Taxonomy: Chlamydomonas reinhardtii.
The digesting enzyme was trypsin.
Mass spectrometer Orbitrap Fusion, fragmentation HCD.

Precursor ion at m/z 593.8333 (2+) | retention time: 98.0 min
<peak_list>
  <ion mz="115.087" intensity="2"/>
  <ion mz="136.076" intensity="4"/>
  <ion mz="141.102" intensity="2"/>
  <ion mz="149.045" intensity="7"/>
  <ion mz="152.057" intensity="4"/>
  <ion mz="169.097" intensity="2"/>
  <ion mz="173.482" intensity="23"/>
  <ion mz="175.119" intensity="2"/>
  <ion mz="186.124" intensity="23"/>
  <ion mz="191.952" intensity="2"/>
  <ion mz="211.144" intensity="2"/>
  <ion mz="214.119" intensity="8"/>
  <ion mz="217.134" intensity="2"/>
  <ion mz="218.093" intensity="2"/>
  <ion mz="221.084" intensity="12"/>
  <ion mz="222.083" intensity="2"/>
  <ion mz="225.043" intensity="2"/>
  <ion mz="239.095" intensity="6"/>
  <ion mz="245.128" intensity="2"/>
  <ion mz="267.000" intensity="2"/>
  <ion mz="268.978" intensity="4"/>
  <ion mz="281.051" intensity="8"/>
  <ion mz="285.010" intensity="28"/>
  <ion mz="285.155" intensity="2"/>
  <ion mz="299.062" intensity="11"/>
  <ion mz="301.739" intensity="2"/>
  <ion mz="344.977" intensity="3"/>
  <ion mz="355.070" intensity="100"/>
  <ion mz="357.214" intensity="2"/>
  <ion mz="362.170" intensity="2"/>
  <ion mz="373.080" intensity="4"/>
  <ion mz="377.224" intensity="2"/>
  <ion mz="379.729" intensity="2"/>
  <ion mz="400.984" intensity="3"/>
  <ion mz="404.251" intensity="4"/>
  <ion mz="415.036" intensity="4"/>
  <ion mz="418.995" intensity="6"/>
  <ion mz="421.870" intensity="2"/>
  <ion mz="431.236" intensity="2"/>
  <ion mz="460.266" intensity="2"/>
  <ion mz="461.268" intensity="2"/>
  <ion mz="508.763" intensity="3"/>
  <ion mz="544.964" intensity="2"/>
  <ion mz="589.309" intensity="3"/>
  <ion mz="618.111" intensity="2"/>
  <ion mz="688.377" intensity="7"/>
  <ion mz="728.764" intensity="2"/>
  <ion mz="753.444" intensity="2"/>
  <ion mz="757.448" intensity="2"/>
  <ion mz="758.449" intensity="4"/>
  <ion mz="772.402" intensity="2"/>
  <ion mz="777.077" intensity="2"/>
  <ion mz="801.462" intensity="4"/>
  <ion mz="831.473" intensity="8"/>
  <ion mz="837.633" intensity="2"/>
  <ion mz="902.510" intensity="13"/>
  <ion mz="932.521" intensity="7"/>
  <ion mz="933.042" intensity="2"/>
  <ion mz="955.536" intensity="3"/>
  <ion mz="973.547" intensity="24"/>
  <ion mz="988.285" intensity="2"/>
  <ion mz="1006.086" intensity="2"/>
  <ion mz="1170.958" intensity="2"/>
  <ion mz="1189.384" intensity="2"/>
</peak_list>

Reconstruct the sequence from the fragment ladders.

Precursor record: m/z 593.8333 | charge 2+ | neutral mass 1185.652 Da.

y ladder (C-terminus first), start = water + proton (19.018):
y1 175.119: +156.101 = R
y3 460.266: +285.147 = perhaps E + R, or V + W (order unknown)
y4 589.309: +129.043 = E
y5 688.377: +99.068 = V
y6 801.462: +113.085 = L/I
y7 902.510: +101.048 = T
y8 973.547: +71.037 = A
Mass difference, last y ion to MH+: 213.11 = perhaps G + R, or N + V (order unknown)

Reading the b ions from the N-terminus, with a proton (1.007) as the start:
b2 214.119: +213.112 = perhaps G + R, or N + V (order unknown)
b3 285.155: +71.036 = A

Partial sequence: [gap 213.112]ATLVE[gap 285.147]R. Each L may be isoleucine.

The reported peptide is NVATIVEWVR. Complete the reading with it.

The gap of 213.112 is NV, calculated 213.111.
The gap of 285.147 is WV, calculated 285.148.
Its calculated mass is 1185.651 Da, and the precursor gives 1185.652.

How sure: 99%
Peak assignments:
175.12 y1
186.12 a2
214.12 b2
285.16 b3
460.27 y3
589.31 y4
688.38 y5
801.46 y6
902.51 y7
955.54 y8-H2O
973.55 y8
Another precursor seems to contribute: AALTGALWSIGK/2 at m/z 594.34, with b4 357.21, y4 404.25, y8 831.47, y9 932.52